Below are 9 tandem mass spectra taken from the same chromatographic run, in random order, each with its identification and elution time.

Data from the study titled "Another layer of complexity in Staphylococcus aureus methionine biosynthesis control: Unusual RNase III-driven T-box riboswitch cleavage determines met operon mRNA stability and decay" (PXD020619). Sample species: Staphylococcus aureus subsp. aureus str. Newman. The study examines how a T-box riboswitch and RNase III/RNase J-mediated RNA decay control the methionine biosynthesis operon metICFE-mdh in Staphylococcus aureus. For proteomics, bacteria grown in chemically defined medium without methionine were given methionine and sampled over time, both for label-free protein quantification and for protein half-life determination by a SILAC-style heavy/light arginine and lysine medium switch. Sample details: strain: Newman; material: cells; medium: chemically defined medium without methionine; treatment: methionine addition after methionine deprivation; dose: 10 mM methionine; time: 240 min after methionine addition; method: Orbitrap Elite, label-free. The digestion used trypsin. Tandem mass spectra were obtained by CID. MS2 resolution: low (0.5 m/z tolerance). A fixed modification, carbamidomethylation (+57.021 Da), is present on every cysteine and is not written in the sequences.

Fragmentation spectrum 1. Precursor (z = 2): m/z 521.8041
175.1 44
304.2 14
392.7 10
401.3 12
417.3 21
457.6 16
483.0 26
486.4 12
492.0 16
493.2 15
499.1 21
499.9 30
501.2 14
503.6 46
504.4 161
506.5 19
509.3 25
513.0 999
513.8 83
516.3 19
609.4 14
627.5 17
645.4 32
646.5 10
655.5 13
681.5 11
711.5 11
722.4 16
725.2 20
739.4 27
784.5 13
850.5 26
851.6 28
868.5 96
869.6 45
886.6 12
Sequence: QLREVIER (0.99)
Matched peaks: 175.1 is y1; 304.2 is y2; 417.3 is y3; 509.3 is b4-H2O; 513.0 is parent-H2O^2; 645.4 is y5; 646.5 is y5 M+1; 739.4 is b6; 850.5 is b7-H2O; 851.6 is b7-NH3; 868.5 is b7; 869.6 is b7 M+1
Eluted at 21.9 min

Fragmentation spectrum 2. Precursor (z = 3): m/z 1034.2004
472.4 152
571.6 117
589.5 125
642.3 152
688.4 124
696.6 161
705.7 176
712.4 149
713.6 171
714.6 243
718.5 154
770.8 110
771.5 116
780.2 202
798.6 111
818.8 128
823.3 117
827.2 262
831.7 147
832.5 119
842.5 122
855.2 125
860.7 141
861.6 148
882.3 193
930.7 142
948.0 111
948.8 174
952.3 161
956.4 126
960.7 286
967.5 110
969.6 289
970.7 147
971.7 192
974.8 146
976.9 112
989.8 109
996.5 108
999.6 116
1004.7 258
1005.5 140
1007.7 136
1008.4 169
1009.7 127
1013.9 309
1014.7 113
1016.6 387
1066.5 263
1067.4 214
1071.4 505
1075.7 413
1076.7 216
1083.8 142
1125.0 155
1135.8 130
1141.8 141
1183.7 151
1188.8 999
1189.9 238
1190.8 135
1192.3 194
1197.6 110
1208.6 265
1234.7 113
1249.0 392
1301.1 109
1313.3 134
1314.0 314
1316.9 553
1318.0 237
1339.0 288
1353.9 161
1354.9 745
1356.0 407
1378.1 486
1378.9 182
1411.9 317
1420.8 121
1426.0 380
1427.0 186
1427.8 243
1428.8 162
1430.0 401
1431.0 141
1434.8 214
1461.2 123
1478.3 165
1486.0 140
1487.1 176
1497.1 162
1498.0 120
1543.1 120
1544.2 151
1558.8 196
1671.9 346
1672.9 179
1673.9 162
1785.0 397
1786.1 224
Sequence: VNNEIRQDGNTGEMILKIDELIEEISK (0.99)
Matched peaks: 714.6 is b13^2 or b19^3; 718.5 is y6; 780.2 is b14^2; 831.7 is y7; 930.7 is y16^2; 960.7 is y8; 969.6 is b8; 970.7 is b8 M+1; 1013.9 is b18^2; 1071.4 is b19^2; 1075.7 is y9; 1076.7 is y9 M+1; 1135.8 is b20^2; 1188.8 is y10; 1189.9 is y10 M+1; 1192.3 is b21^2; 1249.0 is b22^2; 1313.3 is b23^2; 1316.9 is y11; 1318.0 is y11 M+1; 1378.1 is b24^2; 1411.9 is y12-H2O; 1427.8 is b13; 1428.8 is b13 M+1; 1430.0 is y12; 1431.0 is y12 M+1; 1543.1 is y13; 1558.8 is b14; 1671.9 is b15; 1672.9 is b15 M+1; 1785.0 is b16; 1786.1 is b16 M+1
Eluted at 146.7 min

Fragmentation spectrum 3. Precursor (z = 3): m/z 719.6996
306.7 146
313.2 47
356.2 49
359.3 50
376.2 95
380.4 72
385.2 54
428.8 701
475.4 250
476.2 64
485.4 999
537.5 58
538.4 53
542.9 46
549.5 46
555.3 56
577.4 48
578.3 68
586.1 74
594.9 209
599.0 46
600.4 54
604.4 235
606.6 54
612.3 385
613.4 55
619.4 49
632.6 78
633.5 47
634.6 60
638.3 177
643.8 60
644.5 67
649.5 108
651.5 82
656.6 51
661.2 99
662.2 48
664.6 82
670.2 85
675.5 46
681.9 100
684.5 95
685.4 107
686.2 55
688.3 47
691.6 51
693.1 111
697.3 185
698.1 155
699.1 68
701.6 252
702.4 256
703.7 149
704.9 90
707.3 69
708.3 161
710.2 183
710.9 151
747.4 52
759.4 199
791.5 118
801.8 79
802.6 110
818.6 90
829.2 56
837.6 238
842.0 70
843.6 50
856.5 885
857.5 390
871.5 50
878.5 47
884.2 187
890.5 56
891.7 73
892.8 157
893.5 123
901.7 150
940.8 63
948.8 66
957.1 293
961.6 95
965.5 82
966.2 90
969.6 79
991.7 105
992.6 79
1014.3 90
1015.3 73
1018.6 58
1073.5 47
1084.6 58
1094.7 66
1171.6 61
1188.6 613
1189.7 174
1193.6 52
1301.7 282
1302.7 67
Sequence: NLQQAFKNEDIPFHVNSR (0.99)
Matched peaks: 306.7 is y5^2; 356.2 is b3; 376.2 is y3; 428.8 is y7^2; 475.4 is y4; 476.2 is y4 M+1; 485.4 is y8^2; 542.9 is y9^2; 555.3 is b5; 594.9 is b10^2 or b15^3; 612.3 is y5; 613.4 is y5 M+1; 651.5 is b11^2; 664.6 is y11^2; 681.9 is y17^3; 684.5 is b6-H2O; 685.4 is b6-NH3; 686.2 is b6-NH3 M+1; 702.4 is b6; 759.4 is y6; 837.6 is y14^2; 842.0 is b14^2; 856.5 is y7; 857.5 is y7 M+1; 901.7 is y15^2; 965.5 is y16^2; 969.6 is y8; 1084.6 is y9; 1171.6 is b10-NH3; 1188.6 is b10; 1189.7 is b10 M+1; 1301.7 is b11; 1302.7 is b11 M+1
Eluted at 72.8 min

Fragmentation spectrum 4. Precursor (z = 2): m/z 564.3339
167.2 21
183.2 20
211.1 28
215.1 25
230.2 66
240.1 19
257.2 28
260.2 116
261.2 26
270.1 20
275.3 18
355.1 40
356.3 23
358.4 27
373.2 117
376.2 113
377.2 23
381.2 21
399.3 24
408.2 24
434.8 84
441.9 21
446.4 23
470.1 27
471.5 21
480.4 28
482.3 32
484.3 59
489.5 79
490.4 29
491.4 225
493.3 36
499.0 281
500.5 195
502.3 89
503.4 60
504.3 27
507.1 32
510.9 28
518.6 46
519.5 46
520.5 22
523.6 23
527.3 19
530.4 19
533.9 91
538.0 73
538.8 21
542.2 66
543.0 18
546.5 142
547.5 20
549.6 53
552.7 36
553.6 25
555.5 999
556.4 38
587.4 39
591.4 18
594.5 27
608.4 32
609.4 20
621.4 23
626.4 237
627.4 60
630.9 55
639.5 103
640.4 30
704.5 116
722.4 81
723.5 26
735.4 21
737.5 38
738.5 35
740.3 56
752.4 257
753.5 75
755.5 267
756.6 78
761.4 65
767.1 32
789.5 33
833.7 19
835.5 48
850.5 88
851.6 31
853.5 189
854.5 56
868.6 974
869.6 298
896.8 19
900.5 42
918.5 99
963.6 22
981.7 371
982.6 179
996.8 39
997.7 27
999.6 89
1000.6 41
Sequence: MKLEHITKK (0.99)
Matched peaks: 260.2 is b2; 275.3 is y2; 373.2 is b3; 376.2 is y3; 377.2 is y3 M+1; 434.8 is y7^2; 484.3 is b4-H2O; 491.4 is b8^2; 499.0 is y8^2; 502.3 is b4; 555.5 is parent-H2O^2; 608.4 is y5-H2O; 621.4 is b5-H2O; 626.4 is y5; 627.4 is y5 M+1; 735.4 is b6-NH3; 737.5 is y6-H2O; 752.4 is b6; 753.5 is b6 M+1; 755.5 is y6; 756.6 is y6 M+1; 835.5 is b7-H2O; 850.5 is y7-H2O; 853.5 is b7; 854.5 is b7 M+1; 868.6 is y7; 869.6 is y7 M+1; 963.6 is b8-H2O; 981.7 is b8; 982.6 is b8 M+1
Eluted at 10.2 min

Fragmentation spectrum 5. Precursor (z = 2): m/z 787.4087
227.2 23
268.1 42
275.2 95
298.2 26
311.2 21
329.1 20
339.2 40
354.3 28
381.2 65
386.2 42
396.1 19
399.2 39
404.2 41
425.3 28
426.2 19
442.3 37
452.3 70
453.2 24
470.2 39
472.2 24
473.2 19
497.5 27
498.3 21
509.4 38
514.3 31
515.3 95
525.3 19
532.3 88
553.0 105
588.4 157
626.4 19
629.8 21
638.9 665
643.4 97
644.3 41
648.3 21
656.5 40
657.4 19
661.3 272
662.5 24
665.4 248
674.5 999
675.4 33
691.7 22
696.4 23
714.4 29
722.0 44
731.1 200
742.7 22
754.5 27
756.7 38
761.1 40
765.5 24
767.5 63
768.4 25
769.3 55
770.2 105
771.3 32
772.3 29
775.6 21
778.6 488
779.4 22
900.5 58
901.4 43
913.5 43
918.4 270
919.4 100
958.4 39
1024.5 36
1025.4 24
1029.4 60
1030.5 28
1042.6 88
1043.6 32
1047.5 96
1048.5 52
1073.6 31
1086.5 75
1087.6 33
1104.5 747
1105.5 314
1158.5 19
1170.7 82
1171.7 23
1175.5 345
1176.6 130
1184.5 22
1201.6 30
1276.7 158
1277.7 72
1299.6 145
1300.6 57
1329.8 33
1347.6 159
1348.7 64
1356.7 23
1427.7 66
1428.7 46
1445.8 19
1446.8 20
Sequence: LLATAGEEKEQEGAK (0.99)
Matched peaks: 227.2 is b2; 275.2 is y3; 298.2 is b3; 381.2 is b4-H2O; 399.2 is b4; 404.2 is y4; 442.3 is a5; 452.3 is b5-H2O; 453.2 is b5-H2O M+1; 470.2 is b5; 509.4 is b6-H2O; 514.3 is y5-H2O; 515.3 is y5-NH3 or y9-H2O^2; 532.3 is y5; 553.0 is y10^2; 588.4 is y11^2; 638.9 is y12^2; 656.5 is b7; 657.4 is b7 M+1; 661.3 is y6; 662.5 is y6 M+1; 665.4 is y13-H2O^2; 674.5 is y13^2; 731.1 is y14^2; 778.6 is parent-H2O^2; 900.5 is y8-H2O; 913.5 is b9; 918.4 is y8; 919.4 is y8 M+1; 1024.5 is b10-H2O; 1025.4 is b10-H2O M+1; 1029.4 is y9-H2O; 1042.6 is b10; 1043.6 is b10 M+1; 1047.5 is y9; 1048.5 is y9 M+1; 1086.5 is y10-H2O; 1087.6 is y10-H2O M+1; 1104.5 is y10; 1105.5 is y10 M+1; 1158.5 is y11-NH3; 1170.7 is b11; 1171.7 is b11 M+1; 1175.5 is y11; 1176.6 is y11 M+1; 1276.7 is y12; 1277.7 is y12 M+1; 1299.6 is b12; 1300.6 is b12 M+1; 1347.6 is y13; 1348.7 is y13 M+1; 1356.7 is b13; 1427.7 is b14; 1428.7 is b14 M+1
Eluted at 18.9 min

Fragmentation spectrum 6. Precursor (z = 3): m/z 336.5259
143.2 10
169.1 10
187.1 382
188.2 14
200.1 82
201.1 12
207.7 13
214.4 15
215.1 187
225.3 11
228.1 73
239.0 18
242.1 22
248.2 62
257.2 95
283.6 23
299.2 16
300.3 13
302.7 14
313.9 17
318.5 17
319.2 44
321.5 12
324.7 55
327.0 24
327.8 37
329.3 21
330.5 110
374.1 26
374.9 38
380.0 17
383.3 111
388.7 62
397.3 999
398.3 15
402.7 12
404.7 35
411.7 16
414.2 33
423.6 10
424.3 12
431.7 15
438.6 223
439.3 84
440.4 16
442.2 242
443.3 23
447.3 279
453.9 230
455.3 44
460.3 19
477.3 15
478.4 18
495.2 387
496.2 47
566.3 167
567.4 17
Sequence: TLNIAPNHK (0.99)
Matched peaks: 187.1 is a2; 215.1 is b2; 257.2 is b5^2; 283.6 is y5^2; 329.3 is b3; 330.5 is parent-H2O^3; 397.3 is y7^2; 442.2 is b4; 443.3 is b4 M+1; 453.9 is y8^2; 495.2 is y4; 496.2 is y4 M+1; 566.3 is y5; 567.4 is y5 M+1
Eluted at 15.7 min

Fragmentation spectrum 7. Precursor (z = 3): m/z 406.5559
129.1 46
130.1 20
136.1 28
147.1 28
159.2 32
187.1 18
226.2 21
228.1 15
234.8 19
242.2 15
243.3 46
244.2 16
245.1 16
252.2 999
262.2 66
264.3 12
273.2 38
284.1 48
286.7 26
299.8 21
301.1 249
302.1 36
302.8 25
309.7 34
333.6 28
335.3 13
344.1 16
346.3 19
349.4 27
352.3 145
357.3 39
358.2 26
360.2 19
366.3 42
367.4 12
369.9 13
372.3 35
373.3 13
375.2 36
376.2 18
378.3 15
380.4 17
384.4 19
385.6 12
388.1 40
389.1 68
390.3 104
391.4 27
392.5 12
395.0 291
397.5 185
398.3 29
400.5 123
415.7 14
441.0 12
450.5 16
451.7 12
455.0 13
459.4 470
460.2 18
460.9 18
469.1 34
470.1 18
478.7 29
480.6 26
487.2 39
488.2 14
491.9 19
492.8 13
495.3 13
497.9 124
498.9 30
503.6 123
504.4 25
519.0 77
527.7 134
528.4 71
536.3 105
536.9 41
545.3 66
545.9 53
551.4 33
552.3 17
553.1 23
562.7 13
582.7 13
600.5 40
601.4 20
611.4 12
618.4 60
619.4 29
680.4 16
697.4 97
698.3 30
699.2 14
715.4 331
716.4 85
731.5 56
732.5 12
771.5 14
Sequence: YHSVLDLKDK (0.99)
Matched peaks: 129.1 is y1-H2O; 147.1 is y1; 252.2 is y4^2; 262.2 is y2; 273.2 is a2; 309.7 is y5^2; 366.3 is y6^2; 372.3 is y3-H2O; 388.1 is b3; 390.3 is y3; 391.4 is y3 M+1; 400.5 is parent-H2O^3; 459.4 is y8^2; 487.2 is b4; 488.2 is b4 M+1; 527.7 is y9^2 or b9-H2O^2; 536.3 is b9^2; 618.4 is y5; 619.4 is y5 M+1; 697.4 is b6-H2O; 698.3 is b6-H2O M+1; 715.4 is b6; 716.4 is b6 M+1; 731.5 is y6; 732.5 is y6 M+1
Eluted at 33.2 min

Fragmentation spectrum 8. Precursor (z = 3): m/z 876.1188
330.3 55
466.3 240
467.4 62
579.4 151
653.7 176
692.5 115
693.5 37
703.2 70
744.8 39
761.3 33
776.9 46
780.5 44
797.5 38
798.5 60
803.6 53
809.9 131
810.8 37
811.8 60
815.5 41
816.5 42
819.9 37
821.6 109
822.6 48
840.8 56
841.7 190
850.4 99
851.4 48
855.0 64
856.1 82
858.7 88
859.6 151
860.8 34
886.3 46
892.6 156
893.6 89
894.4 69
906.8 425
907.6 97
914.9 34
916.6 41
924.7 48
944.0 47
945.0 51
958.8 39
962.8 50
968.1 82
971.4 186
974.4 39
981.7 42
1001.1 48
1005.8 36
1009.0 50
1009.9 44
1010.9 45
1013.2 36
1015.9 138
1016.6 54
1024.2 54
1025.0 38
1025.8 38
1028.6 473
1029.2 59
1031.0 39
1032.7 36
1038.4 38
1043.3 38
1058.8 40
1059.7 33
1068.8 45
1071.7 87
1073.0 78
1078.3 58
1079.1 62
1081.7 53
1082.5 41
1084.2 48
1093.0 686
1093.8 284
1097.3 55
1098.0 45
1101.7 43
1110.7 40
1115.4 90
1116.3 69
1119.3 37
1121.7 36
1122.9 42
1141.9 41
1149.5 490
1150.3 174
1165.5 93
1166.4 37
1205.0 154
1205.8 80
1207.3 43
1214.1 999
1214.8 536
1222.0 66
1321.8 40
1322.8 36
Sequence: TVEIENEPYFVGKDIAEILGYAR (0.99)
Matched peaks: 330.3 is b3; 466.3 is y4; 467.4 is y4 M+1; 579.4 is y5; 653.7 is y12^2; 692.5 is y6; 693.5 is y6 M+1; 815.5 is b7; 821.6 is y7; 822.6 is y7 M+1; 892.6 is y8; 893.6 is y8 M+1; 906.8 is y16^2; 968.1 is b17^2; 971.4 is y17^2; 1093.0 is y19^2; 1149.5 is y20^2; 1214.1 is y21^2; 1321.8 is b11; 1322.8 is b11 M+1
Eluted at 145.6 min

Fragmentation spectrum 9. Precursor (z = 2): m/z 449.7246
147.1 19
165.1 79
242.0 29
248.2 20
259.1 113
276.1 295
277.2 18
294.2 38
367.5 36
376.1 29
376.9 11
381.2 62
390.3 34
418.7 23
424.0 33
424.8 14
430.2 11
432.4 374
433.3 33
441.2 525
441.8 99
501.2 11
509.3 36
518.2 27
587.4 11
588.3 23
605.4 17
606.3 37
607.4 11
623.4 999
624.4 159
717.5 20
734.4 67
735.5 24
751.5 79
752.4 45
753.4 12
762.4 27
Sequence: FQNQSFK (0.99)
Matched peaks: 147.1 is y1; 248.2 is a2; 259.1 is b2-NH3; 276.1 is b2; 294.2 is y2; 381.2 is y3; 390.3 is b3; 441.2 is parent-H2O^2; 501.2 is b4-NH3; 509.3 is y4; 518.2 is b4; 588.3 is b5-NH3; 606.3 is y5-NH3; 607.4 is y5-NH3 M+1; 623.4 is y5; 624.4 is y5 M+1; 751.5 is y6; 752.4 is b6; 753.4 is b6 M+1
Eluted at 16.7 min